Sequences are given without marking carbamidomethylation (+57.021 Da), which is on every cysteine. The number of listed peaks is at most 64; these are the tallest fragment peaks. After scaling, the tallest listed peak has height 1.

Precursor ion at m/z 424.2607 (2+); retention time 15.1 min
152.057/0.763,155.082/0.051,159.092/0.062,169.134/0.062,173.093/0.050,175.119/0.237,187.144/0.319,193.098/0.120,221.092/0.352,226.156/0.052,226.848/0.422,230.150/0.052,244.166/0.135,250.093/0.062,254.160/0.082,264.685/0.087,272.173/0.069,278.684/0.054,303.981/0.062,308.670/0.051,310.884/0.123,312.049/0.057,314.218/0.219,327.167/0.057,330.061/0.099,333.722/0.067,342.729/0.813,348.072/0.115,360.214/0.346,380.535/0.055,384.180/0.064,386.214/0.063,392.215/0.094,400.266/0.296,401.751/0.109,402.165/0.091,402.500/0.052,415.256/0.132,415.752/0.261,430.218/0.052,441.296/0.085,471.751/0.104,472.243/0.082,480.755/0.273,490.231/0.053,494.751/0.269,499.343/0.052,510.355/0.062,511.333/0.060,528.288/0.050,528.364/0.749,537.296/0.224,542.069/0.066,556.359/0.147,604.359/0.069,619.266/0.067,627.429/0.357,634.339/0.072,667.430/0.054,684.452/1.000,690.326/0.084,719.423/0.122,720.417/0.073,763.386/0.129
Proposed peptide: YGVKRPK [99%]
Molecular formula: C39H66N12O9 | Calculated mass: 846.5076 Da | Share of listed intensity explained: 46% | Source protein: Small ribosomal subunit protein uS12 (rpsL, P0A7S5) | Location: 117-123 | Protein's organism: Escherichia coli | Measured neutral mass: 846.507 Da
Peaks accounted for:
152.057/0.763 <n/a>,155.082/0.051 <n/a>,159.092/0.062 <n/a>,169.134/0.062 <n/a>,173.093/0.050 <n/a>,175.119/0.237 <n/a>,187.144/0.319 <n/a>,193.098/0.120 <a(2)>,221.092/0.352 <b(2)>,226.156/0.052 <y(2)-H2O>,226.848/0.422 <n/a>,230.150/0.052 <n/a>,244.166/0.135 <y(2)>,250.093/0.062 <n/a>,254.160/0.082 <internal RP>,264.685/0.087 <y(4) 2+>,272.173/0.069 <n/a>,278.684/0.054 <n/a>,303.981/0.062 <n/a>,308.670/0.051 <n/a>,310.884/0.123 <n/a>,312.049/0.057 <n/a>,314.218/0.219 <y(5) 2+>,327.167/0.057 <n/a>,330.061/0.099 <n/a>,333.722/0.067 <n/a>,342.729/0.813 <y(6) 2+>,348.072/0.115 <n/a>,360.214/0.346 <n/a>,380.535/0.055 <n/a>,384.180/0.064 <n/a>,386.214/0.063 <n/a>,392.215/0.094 <n/a>,400.266/0.296 <y(3)>,401.751/0.109 <n/a>,402.165/0.091 <n/a>,402.500/0.052 <n/a>,415.256/0.132 <p-H2O 2+>,415.752/0.261 <p-NH3 2+>,430.218/0.052 <n/a>,441.296/0.085 <internal GVKR>,471.751/0.104 <n/a>,472.243/0.082 <n/a>,480.755/0.273 <n/a>,490.231/0.053 <n/a>,494.751/0.269 <n/a>,499.343/0.052 <n/a>,510.355/0.062 <n/a>,511.333/0.060 <y(4)-NH3>,528.288/0.050 <n/a>,528.364/0.749 <y(4)>,537.296/0.224 <n/a>,542.069/0.066 <n/a>,556.359/0.147 <n/a>,604.359/0.069 <b(5)>,619.266/0.067 <n/a>,627.429/0.357 <y(5)>,634.339/0.072 <n/a>,667.430/0.054 <y(6)-NH3>,684.452/1.000 <y(6)>,690.326/0.084 <n/a>,719.423/0.122 <n/a>,720.417/0.073 <n/a>,763.386/0.129 <n/a>

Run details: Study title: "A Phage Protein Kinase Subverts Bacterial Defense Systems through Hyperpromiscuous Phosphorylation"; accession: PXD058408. The analysed material came from Escherichia coli. Conditions of this sample: material: cells. The digesting enzyme was trypsin. Peptide fragmentation: HCD.